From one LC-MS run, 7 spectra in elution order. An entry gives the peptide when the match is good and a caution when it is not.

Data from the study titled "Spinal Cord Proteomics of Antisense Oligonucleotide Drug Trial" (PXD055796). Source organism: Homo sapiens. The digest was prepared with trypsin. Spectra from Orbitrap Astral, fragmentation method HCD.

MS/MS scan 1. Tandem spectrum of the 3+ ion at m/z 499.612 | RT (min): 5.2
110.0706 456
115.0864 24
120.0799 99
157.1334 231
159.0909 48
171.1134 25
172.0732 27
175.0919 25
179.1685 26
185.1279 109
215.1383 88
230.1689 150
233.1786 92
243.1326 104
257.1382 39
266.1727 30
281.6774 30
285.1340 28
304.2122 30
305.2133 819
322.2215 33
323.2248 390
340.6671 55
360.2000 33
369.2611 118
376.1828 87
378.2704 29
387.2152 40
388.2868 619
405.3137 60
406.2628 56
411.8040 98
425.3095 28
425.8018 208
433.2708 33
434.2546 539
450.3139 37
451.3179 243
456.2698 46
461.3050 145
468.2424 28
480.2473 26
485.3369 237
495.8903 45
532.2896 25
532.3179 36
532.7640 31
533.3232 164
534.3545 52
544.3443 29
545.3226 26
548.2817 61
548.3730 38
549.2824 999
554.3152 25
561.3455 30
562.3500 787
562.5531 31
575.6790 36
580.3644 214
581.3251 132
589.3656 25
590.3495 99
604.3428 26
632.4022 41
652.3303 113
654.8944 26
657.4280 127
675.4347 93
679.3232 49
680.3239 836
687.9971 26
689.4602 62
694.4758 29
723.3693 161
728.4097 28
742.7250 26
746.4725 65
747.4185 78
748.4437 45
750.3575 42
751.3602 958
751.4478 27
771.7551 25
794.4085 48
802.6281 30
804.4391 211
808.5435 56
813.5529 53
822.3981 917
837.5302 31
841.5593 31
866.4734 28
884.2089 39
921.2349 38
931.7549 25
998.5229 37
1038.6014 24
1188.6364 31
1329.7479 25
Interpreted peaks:
- y1 +K[TMTpro], 451.32
- y2 +E[Dehydrated], 562.35
- y2²⁺, 281.68
- y3 +L, 675.43
- y4 +A, 746.47
- y7²⁺ +DMA, 532.29
- b1 +[TMTpro]-E, 434.25
- b2 +D, 549.28
- b3 +M, 680.32
- b4 +A, 751.36
- b5 +A, 822.40
- y2-H2O, 544.34
- y2-NH3, 545.32
- y3-H2O, 657.43
- a1, 406.26
- a3, 652.33
- a4, 723.37
- internal AL-CO, 157.13
- internal AL, 185.13
- cleaved tag, 305.21
Best match: [TMTpro]-EDMAALE[Dehydrated]K[TMTpro]
Confidence in the match: 0.90
Matched intensity: 55%
Backbone bonds with an ion: 7 of 7

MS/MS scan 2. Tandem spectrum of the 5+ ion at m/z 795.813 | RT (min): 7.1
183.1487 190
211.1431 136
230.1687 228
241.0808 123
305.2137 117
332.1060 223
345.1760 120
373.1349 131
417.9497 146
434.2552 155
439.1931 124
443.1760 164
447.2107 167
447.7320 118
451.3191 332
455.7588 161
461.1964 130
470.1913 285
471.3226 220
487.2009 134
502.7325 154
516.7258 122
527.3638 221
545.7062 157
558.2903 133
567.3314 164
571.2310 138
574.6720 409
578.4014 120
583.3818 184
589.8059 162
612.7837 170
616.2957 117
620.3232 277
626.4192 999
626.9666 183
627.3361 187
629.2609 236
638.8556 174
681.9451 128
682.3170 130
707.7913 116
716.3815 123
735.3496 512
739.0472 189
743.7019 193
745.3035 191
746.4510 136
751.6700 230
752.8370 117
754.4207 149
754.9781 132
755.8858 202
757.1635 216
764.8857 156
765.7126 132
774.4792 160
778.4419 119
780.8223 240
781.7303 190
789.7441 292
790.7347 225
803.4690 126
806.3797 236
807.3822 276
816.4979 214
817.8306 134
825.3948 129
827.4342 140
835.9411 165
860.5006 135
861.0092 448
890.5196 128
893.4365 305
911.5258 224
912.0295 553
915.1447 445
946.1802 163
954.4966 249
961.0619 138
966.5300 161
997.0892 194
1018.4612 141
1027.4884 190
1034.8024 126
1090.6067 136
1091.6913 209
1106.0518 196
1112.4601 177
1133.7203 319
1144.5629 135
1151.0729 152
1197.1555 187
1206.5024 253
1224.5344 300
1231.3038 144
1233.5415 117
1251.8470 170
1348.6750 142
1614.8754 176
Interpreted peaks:
- y1 +K[TMTpro], 451.32
- y4²⁺ +LGK[TMTpro], 527.36
- y6 +PT, 1251.85
- y6²⁺, 626.42
- y6³⁺, 417.95
- y8²⁺ +EQ, 754.98
- y10²⁺ +PD, 861.01
- y11²⁺ +T, 911.53
- y12²⁺ +V, 961.06
- y22³⁺, 946.18
- b1 +[TMTpro]-E, 434.26
- b3 +EG, 620.32
- b4 +D, 735.35
- b5 +A, 806.38
- b9, 1224.53
- y7-NH3²⁺, 681.95
- y8-NH3²⁺, 746.45
- y9-H2O²⁺, 803.47
- b9-H2O, 1206.50
- internal DEQ, 373.13
- internal TPDE, 443.18
- internal PDEQ, 470.19
- cleaved tag, 305.21
- b5 M+1, 807.38
- y11²⁺ M+1, 912.03
Best match: [TMTpro]-EEGDASEDSPLSSASSQAVTPDEQPTLGK[TMTpro]K[TMTpro] selected as M+2
Confidence in the match: 0.90
Matched intensity: 33%
Backbone bonds with an ion: 13 of 29

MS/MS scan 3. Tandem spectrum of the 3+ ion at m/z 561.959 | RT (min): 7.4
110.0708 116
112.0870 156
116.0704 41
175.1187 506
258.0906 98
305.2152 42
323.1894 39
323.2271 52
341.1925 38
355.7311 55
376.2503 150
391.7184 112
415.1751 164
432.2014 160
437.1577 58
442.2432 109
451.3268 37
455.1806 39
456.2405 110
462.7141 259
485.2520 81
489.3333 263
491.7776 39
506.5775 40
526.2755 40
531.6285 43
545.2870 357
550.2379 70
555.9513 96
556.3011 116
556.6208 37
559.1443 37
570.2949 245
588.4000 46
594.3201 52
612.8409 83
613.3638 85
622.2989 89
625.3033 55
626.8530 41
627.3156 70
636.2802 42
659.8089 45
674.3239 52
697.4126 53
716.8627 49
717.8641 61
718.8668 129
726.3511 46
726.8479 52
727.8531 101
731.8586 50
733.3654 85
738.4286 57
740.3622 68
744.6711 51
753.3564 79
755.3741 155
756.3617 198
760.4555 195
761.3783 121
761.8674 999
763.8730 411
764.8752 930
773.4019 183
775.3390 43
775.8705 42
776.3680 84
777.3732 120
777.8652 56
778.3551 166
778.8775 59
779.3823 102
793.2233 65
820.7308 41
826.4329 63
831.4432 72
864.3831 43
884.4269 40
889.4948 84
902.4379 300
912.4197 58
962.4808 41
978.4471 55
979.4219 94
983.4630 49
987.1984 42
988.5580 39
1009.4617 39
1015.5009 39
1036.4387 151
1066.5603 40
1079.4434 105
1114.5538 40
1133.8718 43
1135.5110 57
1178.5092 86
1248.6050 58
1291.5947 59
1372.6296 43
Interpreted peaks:
- y1 +R, 175.12
- y3 +PC[Carbamidomethyl], 432.20
- y4 +L, 545.29
- y7²⁺ +EVE[Cation:Na], 462.71
- b1 +[TMTpro]-A, 376.25
- b2 +L, 489.33
- b3 +V, 588.40
- b5 +GD, 760.46
- b6 +E, 889.49
- b7 +V, 988.56
- y3-NH3, 415.18
- y6-H2O, 777.37
- y6-NH3, 778.36
- y9-NH3, 1079.44
- y10-NH3, 1178.51
- y11-NH3, 1291.59
- parent-H2O³⁺, 555.95
- imm R-NH3, 112.09
- cleaved tag, 305.22
Best match: [TMTpro]-ALVGDEVELPC[Carbamidomethyl]R plus a sodium ion in place of a proton (+21.982 Da), site not determined
Confidence in the match: 0.90

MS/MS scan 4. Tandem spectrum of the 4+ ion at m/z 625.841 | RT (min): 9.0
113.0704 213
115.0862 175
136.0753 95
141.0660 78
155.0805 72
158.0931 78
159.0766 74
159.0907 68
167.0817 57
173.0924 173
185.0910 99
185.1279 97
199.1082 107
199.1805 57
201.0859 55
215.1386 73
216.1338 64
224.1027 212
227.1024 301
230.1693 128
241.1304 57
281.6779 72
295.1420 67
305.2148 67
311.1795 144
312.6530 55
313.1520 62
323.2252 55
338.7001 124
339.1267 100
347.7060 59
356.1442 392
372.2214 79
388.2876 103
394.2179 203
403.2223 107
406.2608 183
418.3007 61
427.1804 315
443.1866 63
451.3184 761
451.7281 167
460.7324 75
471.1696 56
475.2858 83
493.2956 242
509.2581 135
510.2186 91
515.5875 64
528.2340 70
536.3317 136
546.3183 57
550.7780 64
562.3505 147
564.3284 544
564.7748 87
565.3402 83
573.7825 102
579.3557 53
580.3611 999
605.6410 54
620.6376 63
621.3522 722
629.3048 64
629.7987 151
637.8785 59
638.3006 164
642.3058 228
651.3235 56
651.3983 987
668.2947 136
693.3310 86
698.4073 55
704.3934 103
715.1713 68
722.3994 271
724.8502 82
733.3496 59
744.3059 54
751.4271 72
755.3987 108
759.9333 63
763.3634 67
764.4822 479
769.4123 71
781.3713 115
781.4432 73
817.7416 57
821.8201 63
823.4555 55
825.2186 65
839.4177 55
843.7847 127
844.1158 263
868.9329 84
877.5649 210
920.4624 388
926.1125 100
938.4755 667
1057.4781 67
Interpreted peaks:
- y1 +K[TMTpro], 451.32
- y2 +E, 580.36
- y3 +A, 651.40
- y4 +L, 764.48
- y5 +L, 877.56
- b1 +[TMTpro]-T, 406.26
- b2 +S, 493.30
- b3 +A, 564.33
- b4 +G, 621.35
- b5 +T, 722.40
- b7 +TD, 938.48
- y2-H2O, 562.35
- y2-H2O²⁺, 281.68
- b2-H2O, 475.29
- b3-H2O, 546.32
- b5-H2O, 704.39
- b7-H2O, 920.46
- a3, 536.33
- internal SA-H2O, 141.07
- internal AT-H2O, 155.08
- internal SA, 159.08
- internal AT, 173.09
- internal LA, 185.13
- internal PE-CO, 199.11
- internal EA, 201.09
- internal PE, 227.10
- internal PEE, 356.14
- internal PEEA, 427.18
- internal DPEE, 471.17
- cleaved tag, 305.21
Best match: [TMTpro]-TSAGTTDPEEATRLLAEK[TMTpro] selected as M+2
Confidence in the match: 0.90
Matched intensity: 58%
Backbone bonds with an ion: 11 of 17

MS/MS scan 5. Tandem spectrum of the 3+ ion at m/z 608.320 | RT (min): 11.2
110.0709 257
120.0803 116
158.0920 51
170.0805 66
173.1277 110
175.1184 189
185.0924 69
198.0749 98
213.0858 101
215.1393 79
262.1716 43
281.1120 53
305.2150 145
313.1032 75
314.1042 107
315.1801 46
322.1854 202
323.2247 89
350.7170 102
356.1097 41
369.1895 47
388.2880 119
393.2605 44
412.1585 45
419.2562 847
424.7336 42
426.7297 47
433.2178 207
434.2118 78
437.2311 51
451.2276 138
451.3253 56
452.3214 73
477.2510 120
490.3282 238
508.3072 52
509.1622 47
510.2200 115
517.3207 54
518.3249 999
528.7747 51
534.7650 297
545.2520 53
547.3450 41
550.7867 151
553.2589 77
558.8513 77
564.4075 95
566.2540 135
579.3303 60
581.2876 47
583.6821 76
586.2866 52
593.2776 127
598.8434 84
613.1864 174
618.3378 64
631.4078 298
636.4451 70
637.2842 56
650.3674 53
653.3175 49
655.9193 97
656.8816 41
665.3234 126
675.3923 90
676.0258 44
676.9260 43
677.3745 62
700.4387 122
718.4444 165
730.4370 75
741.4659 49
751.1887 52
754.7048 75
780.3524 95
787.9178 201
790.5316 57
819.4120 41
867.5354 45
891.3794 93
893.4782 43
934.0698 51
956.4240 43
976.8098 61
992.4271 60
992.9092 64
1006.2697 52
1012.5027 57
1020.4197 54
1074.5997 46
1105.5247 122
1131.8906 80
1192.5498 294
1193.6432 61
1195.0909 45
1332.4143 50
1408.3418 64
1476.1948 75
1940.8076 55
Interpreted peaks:
- y1 +R, 175.12
- y2 +F, 322.19
- y3 +E, 451.23
- y4 +D, 566.25
- y5 +V, 665.32
- y6 +D, 780.35
- y7 +E[Dehydrated], 891.38
- y8 +T, 992.43
- y9 +L, 1105.52
- y9²⁺, 553.26
- y10 +S, 1192.55
- y11²⁺ +I, 653.32
- b1 +[TMTpro]-N, 419.26
- b2 +V, 518.32
- b3 +I, 631.41
- b4 +S, 718.44
- y1-NH3, 158.09
- y3-H2O, 433.22
- b4-H2O, 700.44
- a2, 490.33
- internal TE[Dehydrated]-CO, 185.09
- internal TE[Dehydrated], 213.09
- internal LT, 215.14
- imm F, 120.08
- cleaved tag, 305.22
Best match: [TMTpro]-NVISLTE[Dehydrated]DVDEFR
Confidence in the match: 0.45
Runners-up: [TMTpro]-NVISLT[Dehydrated]EDVDEFR (confidence 0.40)
Same sequence; the site is what is uncertain.

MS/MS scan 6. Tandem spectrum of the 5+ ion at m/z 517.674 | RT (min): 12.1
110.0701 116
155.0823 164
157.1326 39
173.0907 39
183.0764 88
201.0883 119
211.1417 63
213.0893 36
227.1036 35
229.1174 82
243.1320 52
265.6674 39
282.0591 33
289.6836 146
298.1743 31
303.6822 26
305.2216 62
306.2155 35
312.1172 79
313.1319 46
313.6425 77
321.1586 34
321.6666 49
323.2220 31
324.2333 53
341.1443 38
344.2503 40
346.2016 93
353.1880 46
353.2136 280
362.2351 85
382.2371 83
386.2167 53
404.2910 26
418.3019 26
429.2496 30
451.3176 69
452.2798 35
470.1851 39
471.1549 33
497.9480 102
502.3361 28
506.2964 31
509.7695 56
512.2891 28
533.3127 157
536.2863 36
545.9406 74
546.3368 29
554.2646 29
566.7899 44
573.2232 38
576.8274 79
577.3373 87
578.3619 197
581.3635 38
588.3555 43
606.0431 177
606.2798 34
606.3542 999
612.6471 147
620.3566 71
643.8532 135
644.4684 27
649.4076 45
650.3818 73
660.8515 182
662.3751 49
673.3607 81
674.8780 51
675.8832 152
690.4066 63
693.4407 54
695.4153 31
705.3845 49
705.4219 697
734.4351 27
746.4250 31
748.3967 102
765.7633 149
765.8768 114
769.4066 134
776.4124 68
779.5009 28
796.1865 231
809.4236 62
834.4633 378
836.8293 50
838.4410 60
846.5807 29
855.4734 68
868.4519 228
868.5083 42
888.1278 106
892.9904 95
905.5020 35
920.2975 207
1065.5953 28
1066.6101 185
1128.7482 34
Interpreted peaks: -
Best match: no confident match

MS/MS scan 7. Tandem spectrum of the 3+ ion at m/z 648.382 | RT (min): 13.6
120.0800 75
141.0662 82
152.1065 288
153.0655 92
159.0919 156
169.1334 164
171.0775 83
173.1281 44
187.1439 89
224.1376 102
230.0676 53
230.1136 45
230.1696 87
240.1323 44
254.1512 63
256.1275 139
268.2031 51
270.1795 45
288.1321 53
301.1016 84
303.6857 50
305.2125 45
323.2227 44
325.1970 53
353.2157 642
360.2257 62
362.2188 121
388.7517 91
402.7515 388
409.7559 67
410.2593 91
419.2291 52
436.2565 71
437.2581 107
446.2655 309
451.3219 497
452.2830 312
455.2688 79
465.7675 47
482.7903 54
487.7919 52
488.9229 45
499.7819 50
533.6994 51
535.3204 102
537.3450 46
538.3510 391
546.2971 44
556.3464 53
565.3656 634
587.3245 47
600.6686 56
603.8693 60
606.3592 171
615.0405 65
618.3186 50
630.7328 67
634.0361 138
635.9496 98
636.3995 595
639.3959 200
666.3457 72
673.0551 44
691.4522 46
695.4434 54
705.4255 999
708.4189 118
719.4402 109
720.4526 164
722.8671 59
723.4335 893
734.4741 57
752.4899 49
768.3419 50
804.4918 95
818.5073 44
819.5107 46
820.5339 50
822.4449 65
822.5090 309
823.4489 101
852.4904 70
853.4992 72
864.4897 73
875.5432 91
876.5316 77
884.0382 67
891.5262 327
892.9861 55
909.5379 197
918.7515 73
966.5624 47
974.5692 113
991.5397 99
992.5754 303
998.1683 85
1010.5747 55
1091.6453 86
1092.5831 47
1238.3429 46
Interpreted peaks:
- y1 +K[TMTpro], 451.32
- y2 +S, 538.35
- y9³⁺, 446.27
- b1 +[TMTpro]-M, 436.26
- b2 +V, 535.32
- b3 +A, 606.36
- b4 +I, 719.44
- b5 +V, 818.51
- b6 +G, 875.54
- a4, 691.45
- imm W, 159.09
- cleaved tag, 305.21
- b5 M+1, 819.51
Best match: [TMTpro]-MVAIVGLTQ[Deamidated]WSK[TMTpro] selected as M+1
Confidence in the match: 0.75
Runners-up: [TMTpro]-MVAIVGLTQWSK[TMTpro] selected as M+2 (confidence 0.10)
Either deamidation, or the instrument picked a heavier isotope.